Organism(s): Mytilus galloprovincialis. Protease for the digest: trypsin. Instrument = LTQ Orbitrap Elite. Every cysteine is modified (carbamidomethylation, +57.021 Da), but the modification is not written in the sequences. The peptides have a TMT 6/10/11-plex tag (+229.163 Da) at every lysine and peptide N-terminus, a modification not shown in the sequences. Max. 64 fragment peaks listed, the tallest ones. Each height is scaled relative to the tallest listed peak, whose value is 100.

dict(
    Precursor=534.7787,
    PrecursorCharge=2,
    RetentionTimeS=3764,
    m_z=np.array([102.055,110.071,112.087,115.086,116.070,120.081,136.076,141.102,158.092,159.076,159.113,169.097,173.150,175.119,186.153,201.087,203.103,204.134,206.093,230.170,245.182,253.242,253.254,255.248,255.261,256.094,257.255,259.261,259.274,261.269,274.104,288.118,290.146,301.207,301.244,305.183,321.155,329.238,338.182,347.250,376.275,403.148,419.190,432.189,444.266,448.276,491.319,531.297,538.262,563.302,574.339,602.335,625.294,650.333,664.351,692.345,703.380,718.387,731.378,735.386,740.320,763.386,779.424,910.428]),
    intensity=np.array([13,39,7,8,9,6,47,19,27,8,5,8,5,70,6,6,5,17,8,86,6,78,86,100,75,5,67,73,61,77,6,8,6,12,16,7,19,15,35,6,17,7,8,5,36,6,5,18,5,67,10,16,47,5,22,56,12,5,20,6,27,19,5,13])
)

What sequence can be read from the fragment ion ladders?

Precursor record: m/z 534.7787 | charge 2+ | neutral mass 1067.543 Da.

y ladder from the C-terminus, baseline water + proton = 19.018:
y1 175.119: +156.101 = R
y2 338.182: +163.063 = Y
y4 538.262: +200.080 = perhaps A + E (order unknown)
y5 625.294: +87.032 = S
y6 740.320: +115.026 = possibly D
Beyond the last y ion, up to the whole peptide (MH+): 328.23 = V with the terminal +229.16

Series: b; read from: N-terminus; start: a proton (1.007):
b1 329.238: +328.231 = V with the terminal +229.16
b2 444.266: +115.028 = possibly D
b3 531.297: +87.031 = S
b4 602.335: +71.038 = A
b5 731.378: +129.043 = E
Taking water and the last b ion from MH+ leaves 319.16 = perhaps R + Y (order unknown)

What the steps support is V[115.028 Da]SAEYR; they leave the rest open.

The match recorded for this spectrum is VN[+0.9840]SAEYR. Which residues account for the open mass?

115.028 = N[+0.9840] (calculated 115.027)
Calculated mass 1067.545 Da; observed 1067.543 Da.

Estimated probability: 99%
Labelled peaks:
m/z 230.170: cleaved tag
m/z 175.119: y1
m/z 625.294: y5
m/z 136.076: immonium Y
m/z 444.266: b2
m/z 338.182: y2
m/z 158.092: y1-NH3
m/z 740.320: y6
m/z 731.378: b5
m/z 321.155: y2-NH3
m/z 531.297: b3
m/z 301.244: a1
m/z 602.335: b4
m/z 329.238: b1
m/z 102.055: immonium E
m/z 703.380: a5
m/z 574.339: a4
m/z 288.118: internal-SAE
m/z 112.087: immonium R-NH3
m/z 403.148: internal-N[+0.9840]SAE
m/z 274.104: internal-N[+0.9840]SA
m/z 538.262: y4
m/z 256.094: internal-N[+0.9840]SA-H2O